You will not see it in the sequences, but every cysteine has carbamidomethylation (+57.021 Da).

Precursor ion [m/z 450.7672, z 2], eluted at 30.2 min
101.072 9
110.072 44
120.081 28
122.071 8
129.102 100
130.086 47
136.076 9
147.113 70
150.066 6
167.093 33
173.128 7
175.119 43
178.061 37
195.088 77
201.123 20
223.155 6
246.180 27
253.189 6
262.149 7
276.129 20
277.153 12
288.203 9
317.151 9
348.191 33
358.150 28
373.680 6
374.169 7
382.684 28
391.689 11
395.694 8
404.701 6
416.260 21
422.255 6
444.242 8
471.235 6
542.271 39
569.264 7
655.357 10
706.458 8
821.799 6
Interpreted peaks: 147.113 (y1); 246.180 (y2); 706.458 (y6); 422.255 (y7 2+); 195.088 (b2); 358.150 (b3); 471.235 (b4); 542.271 (b5); 655.357 (b6); 129.102 (y1-H2O); 130.086 (y1-NH3); 167.093 (a2); 277.153 (internal YI); 348.191 (internal YIA); 110.072 (Imm-H); 136.076 (Imm-Y)
Assignment: GHYIAIVK (almost certain, 99%)
Molecular formula: C43H69N11O10; Calculated monoisotopic mass: 899.5229 Da; Precursor error: -3.4 ppm; Bond coverage: 7 of 7; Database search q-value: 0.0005; Organism: Homo sapiens; Order taken from the database: none

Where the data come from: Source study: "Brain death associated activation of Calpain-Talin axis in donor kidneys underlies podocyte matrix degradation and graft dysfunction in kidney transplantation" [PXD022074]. Sample organism: Homo sapiens. Recorded for this sample: run type: fraction series; material: kidney cortex biopsy, pooled; fraction: gel slice 16. The sample was digested using trypsin. The measurements were made on Q Exactive HF.